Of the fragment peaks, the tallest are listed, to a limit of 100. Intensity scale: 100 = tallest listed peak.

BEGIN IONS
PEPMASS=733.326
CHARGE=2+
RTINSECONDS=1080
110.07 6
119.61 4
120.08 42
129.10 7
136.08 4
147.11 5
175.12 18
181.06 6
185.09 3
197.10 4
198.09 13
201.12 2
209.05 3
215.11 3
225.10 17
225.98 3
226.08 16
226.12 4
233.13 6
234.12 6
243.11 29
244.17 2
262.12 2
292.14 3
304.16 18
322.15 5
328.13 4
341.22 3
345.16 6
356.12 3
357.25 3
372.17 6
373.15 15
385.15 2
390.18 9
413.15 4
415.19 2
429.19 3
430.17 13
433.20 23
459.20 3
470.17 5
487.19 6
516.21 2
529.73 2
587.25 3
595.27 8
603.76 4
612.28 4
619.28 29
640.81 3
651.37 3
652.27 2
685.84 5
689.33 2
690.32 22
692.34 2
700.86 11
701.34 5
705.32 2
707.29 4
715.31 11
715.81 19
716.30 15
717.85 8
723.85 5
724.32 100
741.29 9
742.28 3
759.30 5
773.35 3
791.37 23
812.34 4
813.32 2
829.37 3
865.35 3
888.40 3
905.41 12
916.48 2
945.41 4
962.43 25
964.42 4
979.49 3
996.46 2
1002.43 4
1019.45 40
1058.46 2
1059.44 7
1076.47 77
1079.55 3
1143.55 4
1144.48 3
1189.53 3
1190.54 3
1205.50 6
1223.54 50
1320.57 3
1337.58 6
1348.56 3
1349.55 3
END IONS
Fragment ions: 175.12 is y1, 304.16 is y2, 433.20 is y3, 619.28 is y4, 690.32 is y5, 791.37 is y6, 905.41 is y7, 962.43 is y8, 1019.45 is y9, 1076.47 is y10, 1223.54 is y11, 612.28 is y11^2, 1337.58 is y12, 243.11 is b2, 390.18 is b3, 773.35 is y6-H2O, 945.41 is y8-NH3, 1002.43 is y9-NH3, 1058.46 is y10-H2O, 529.73 is y10-H2O^2, 603.76 is y11-NH3^2, 225.10 is b2-H2O, 226.08 is b2-NH3, 372.17 is b3-H2O, 373.15 is b3-NH3, 429.19 is b4-H2O, 430.17 is b4-NH3, 487.19 is b5-NH3, 759.30 is b8-NH3, 829.37 is b9-H2O, 1144.48 is b11-H2O, 215.11 is a2, 724.32 is precursor-H2O^2, 234.12 is internal-NF-CO, 262.12 is internal-NF, 516.21 is internal-AWEE, 120.08 is F immonium
Top hit: QNFGGGNTAWEER
P(correct): 99%
Close rivals: nothing close
Mods: none | Calculated mass: 1464.6382 Da | Share of listed intensity explained: 69% | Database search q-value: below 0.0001 | Order not fixed by the main ion series: none

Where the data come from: The origin of the sample is Scophthalmus maximus. Digested with trypsin. The measurements used Q Exactive HF as the mass spectrometer and HCD for fragmentation.